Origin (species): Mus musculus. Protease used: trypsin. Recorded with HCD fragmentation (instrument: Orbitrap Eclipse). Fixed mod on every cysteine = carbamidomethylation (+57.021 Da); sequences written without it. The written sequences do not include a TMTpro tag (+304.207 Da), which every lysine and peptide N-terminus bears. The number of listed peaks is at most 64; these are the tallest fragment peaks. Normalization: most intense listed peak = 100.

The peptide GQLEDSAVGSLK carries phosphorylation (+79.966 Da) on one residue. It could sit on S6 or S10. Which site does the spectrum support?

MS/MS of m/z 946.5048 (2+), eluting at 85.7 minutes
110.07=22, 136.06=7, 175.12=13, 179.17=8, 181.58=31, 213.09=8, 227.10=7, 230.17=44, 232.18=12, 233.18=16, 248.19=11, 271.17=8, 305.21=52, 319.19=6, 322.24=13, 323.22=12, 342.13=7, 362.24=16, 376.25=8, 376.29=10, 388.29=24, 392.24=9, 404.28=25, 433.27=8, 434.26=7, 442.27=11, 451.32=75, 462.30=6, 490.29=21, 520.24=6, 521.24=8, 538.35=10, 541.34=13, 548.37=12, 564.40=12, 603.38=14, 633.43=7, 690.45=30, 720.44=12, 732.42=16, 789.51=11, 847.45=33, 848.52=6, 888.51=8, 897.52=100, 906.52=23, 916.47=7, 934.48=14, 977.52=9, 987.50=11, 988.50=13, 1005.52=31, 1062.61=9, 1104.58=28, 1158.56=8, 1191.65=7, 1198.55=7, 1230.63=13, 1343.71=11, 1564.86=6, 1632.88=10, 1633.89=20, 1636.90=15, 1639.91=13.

So it is S10: GQLEDSAVGS(ph)LK. The signal assigned to b(6) at 934.48, b(7) at 1005.52 and b(8) at 1104.58 is compatible with S10 and not with S6.

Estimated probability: 0.99
What each peak is: intact tag = 305.21, b(1) = 362.24, y(1) = 451.32, a(2) = 462.30, b(2) = 490.29, y(2) = 564.40, b(3) = 603.38, y(3)-98 = 633.43, y(4)-98 = 690.45, b(4) = 732.42, y(5)-98 = 789.51, b(5) = 847.45, precursor-98^2+ = 897.52, b(6)-18 = 916.47, b(6) = 934.48, a(7) = 977.52, b(7)-18 = 987.50, b(7)-18 isotope = 988.50, b(7) = 1005.52, y(8)-98 = 1062.61, b(8) = 1104.58, y(9)-98 = 1191.65, b(10)-98 = 1230.63, b(11)-98 = 1343.71